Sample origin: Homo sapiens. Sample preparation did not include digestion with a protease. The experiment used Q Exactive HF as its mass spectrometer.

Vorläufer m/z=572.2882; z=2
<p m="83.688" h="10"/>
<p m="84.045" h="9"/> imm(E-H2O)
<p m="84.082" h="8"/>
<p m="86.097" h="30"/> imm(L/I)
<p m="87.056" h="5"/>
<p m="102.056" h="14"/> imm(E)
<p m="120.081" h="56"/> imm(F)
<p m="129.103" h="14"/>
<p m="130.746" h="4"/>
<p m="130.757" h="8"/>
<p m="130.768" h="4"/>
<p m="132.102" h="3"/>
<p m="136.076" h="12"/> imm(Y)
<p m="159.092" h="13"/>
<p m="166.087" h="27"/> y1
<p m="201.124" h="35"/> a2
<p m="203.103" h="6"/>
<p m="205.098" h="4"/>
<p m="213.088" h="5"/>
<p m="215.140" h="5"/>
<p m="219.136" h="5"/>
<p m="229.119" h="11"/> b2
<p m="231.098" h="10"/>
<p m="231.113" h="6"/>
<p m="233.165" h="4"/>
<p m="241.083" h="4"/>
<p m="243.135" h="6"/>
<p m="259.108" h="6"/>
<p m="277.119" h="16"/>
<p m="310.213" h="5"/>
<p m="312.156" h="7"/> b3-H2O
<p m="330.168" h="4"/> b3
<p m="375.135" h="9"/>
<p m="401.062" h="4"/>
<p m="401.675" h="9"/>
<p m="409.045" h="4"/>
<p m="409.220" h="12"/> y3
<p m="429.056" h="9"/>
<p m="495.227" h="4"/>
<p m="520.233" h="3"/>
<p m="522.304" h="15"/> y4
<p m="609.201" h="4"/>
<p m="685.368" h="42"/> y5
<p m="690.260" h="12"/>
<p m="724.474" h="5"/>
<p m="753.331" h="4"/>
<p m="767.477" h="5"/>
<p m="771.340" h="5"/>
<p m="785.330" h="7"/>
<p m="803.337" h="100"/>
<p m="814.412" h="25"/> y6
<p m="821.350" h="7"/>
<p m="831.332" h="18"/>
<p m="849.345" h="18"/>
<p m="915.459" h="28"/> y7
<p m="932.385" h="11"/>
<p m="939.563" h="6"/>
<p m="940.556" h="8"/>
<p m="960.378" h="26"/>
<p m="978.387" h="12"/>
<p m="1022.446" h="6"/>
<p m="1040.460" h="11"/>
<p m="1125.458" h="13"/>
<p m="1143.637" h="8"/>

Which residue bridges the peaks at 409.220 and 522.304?
The gap equals 113.084 and corresponds to leucine or isoleucine (L/I), which has a residue mass of 113.084.

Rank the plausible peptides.
DLTEYLSRF (prob. 0.99)

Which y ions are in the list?
y1, y3, y4, y5, y6 and y7.

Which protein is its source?
Heterogeneous nuclear ribonucleoprotein D-like (HNRNPDL, O14979), residues 163 to 171.